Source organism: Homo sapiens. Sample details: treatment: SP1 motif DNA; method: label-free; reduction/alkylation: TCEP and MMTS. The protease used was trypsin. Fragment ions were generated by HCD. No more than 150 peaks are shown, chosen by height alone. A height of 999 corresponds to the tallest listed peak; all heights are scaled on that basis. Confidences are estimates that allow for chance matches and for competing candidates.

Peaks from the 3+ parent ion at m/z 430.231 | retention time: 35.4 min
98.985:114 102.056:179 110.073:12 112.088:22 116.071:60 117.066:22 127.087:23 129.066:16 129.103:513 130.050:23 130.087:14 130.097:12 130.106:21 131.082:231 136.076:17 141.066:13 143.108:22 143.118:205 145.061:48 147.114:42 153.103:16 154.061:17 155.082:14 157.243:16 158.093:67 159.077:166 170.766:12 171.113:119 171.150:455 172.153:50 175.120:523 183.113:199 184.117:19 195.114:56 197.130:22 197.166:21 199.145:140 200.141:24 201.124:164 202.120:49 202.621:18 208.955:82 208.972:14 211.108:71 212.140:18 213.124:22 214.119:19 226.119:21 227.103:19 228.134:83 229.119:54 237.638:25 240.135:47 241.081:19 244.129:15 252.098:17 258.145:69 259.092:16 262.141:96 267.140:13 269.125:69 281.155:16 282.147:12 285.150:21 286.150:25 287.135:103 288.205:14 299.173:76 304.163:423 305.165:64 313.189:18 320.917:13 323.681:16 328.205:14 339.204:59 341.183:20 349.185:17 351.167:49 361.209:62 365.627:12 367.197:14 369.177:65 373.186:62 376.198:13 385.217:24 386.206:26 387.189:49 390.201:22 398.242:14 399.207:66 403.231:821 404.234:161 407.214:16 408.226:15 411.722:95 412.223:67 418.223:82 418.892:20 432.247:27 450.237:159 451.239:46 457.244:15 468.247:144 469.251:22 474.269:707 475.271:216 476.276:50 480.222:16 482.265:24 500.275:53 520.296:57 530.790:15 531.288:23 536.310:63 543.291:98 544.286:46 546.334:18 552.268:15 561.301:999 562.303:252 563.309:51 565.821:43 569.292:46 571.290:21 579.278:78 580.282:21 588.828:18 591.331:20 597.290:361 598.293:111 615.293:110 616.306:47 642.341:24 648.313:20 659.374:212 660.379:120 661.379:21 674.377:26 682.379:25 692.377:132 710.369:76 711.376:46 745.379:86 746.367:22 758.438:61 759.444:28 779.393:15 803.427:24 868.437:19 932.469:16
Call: EVKEELSAVER
Probability correct: 99%
Next best: none in contention
Modifications: none
Formula: C54H93N15O21
Calculated mass: 1287.6670 Da
Share of listed intensity explained: 60%
Protein's organism: Homo sapiens
Residues whose order the peaks leave open: E1-V2
What each peak is: 102.056 a_1, 112.088 immonium R-NH3, 131.082 int SA-CO, 141.066 int SA-H2O, 143.118 int AV-CO, 158.093 y_1-NH3, 159.077 int SA, 171.113 int AV, 175.120 y_1, 201.124 a_2, 202.120 y_3++, 202.621 y_3++ isotope, 211.108 b_2-H2O, 229.119 b_2, 237.638 y_4++, 240.135 int KE-H2O, 241.081 int EE-H2O, 258.145 int KE, 259.092 int EE, 281.155 y_5++, 286.150 y_2-H2O, 287.135 y_2-NH3, 304.163 y_2, 305.165 y_2 isotope, 339.204 b_3-H2O, 369.177 int KEE-H2O, 385.217 y_3-H2O, 386.206 y_3-NH3, 387.189 int KEE, 399.207 b_7-H2O++, 403.231 y_3, 404.234 y_3 isotope, 457.244 y_4-NH3, 468.247 b_4-H2O, 469.251 b_4-H2O isotope, 474.269 y_4, 475.271 y_4 isotope, 476.276 y_4 2nd isotope, 500.275 int KEEL, 530.790 y_9++, 543.291 y_5-H2O, 561.301 y_5, 562.303 y_5 isotope, 563.309 y_5 2nd isotope, 597.290 b_5-H2O, 598.293 b_5-H2O isotope, 615.293 b_5, 674.377 y_6, 710.369 b_6-H2O, 711.376 b_6-H2O isotope, 803.427 y_7, 868.437 b_8-H2O, 932.469 y_8